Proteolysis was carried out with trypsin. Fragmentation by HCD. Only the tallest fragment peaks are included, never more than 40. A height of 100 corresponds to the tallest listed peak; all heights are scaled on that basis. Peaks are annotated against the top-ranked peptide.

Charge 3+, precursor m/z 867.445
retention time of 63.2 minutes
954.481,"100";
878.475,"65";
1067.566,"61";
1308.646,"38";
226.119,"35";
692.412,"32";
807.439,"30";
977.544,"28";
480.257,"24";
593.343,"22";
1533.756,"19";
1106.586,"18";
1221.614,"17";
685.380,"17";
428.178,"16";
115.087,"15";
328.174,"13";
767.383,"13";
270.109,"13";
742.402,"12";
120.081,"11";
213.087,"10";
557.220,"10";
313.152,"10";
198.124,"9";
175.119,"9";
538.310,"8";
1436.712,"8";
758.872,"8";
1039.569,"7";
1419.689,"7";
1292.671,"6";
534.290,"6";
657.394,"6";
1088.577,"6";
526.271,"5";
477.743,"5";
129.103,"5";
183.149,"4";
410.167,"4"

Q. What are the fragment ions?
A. 954.481 -> b(9), 878.475 -> y(8), 1067.566 -> b(10), 1308.646 -> y(12), 226.119 -> internal-PQ, 692.412 -> y(6), 807.439 -> y(7), 977.544 -> y(9), 480.257 -> y(4), 593.343 -> y(5), 1533.756 -> y(14), 1106.586 -> y(10), 1221.614 -> y(11), 685.380 -> b(6), 428.178 -> internal-PQSD, 328.174 -> b(3), 767.383 -> y(14)^2, 270.109 -> internal-GPD, 742.402 -> b(7), 120.081 -> immonium F, 213.087 -> internal-PD, 557.220 -> internal-PQSDE, 313.152 -> internal-PQS, 198.124 -> internal-PQ-CO, 175.119 -> y(1), 538.310 -> b(5), 1436.712 -> y(13), 758.872 -> y(14)-NH3^2, 1039.569 -> a(10), 1419.689 -> y(13)-NH3, 1292.671 -> b(12), 534.290 -> b(10)^2, 1088.577 -> y(10)-H2O, 477.743 -> b(9)^2

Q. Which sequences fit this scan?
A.
- GNRPLFGPDLPQSDEVADVLGTFR (almost certain, 99%)

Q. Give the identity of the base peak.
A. At m/z 954.481: b(9), corresponding to the first 9 residues (GNRPLFGPD), charge 1+.

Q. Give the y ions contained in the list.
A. y1, y4, y5, y6, y7, y8, y9, y10, y11, y12, y13 and y14.

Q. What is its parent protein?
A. phosphoenolpyruvate carboxylase (CFC21_034607, A0A9R1F4Z9), residues 531 to 554 (shared; other genes: 2).

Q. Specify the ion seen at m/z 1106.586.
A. Assignment for m/z 1106.586: y(10), i.e. the last 10 residues (EVADVLGTFR), charge 1+.